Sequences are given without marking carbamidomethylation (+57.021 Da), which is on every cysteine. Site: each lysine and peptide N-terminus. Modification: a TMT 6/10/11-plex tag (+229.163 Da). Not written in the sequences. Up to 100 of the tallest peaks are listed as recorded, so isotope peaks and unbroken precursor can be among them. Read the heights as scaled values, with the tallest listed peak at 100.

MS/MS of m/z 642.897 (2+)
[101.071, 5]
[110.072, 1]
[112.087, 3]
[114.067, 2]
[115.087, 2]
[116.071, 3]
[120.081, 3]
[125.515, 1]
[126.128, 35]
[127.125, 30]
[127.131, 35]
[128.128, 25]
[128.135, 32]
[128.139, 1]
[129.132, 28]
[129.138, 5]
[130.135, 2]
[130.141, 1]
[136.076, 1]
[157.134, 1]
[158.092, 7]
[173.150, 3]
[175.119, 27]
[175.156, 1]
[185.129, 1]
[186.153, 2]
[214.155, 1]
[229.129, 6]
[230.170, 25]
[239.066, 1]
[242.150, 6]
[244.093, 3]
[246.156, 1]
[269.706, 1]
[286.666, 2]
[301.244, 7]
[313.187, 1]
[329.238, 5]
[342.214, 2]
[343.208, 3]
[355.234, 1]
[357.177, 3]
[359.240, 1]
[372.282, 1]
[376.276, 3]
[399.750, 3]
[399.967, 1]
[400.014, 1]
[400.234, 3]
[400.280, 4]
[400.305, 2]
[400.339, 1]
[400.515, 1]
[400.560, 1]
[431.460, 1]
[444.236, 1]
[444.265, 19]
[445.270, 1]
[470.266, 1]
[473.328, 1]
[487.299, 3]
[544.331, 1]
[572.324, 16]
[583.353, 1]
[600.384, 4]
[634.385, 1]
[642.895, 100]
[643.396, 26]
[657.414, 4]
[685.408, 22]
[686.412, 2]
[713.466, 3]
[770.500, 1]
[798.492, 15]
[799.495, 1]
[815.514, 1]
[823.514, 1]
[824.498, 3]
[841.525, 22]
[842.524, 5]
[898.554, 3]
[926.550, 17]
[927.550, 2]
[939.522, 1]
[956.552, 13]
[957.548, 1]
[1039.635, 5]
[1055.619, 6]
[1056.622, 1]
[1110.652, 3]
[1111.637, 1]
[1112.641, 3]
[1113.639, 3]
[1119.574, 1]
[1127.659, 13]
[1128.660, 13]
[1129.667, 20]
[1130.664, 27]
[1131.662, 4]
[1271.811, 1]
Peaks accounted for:
y1 +R 175.119
y2 +A 246.156
y3 +L 359.240
y4 +Q 487.299
y5 +L 600.384
y6 +L 713.466
y7 +Q 841.525
y8 +D 956.552
b1 +V 329.238
b2 +D 444.265
b3 +Q 572.324
b4 +L 685.408
b5 +L 798.492
b6 +Q 926.550
b7 +L 1039.635
y1-NH3 158.092
y2-NH3 229.129
y3-NH3 342.214
y5-NH3 583.353
y7-NH3 824.498
y8-NH3 939.522
a1 301.244
a3 544.331
a4 657.414
a5 770.500
a6 898.554
prec-NH3^2 634.385
prec^2 642.895
int(LA-CO) 157.134
int(LA) 185.129
int(QL-CO) 214.155
int(QL) 242.150
int(DQ) 244.093
int(QLA) 313.187
int(QLL) 355.234
int(DQL) 357.177
imm. Q 101.071
imm. R-NH3 112.087
whole tag 230.170
reporter 126.128
reporter 127.125
reporter 127.131
reporter 128.128
reporter 128.135
reporter 128.139
reporter 129.132
reporter 129.138
reporter 130.135
reporter 130.141
b2 13C 445.270
prec^2 13C 643.396
b4 13C 686.412
b5 13C 799.495
y7 13C 842.524
b6 13C 927.550
y8 13C 957.548
Possible peptides:
1. VDQLLQLAR (prob. 99%)
PTMs: only the fixed ones | Molecular formula: C54[13C]4H102N15[15N]O16 | Calculated mass: 1283.7764 Da | Explained intensity: 80% | Backbone bonds with an ion: 8 of 8 | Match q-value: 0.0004 | Stretches of unproven order: none

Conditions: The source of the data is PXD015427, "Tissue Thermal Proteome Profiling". The sample analysed here came from Rattus norvegicus. Protease: trypsin. Setup: Q Exactive, HCD.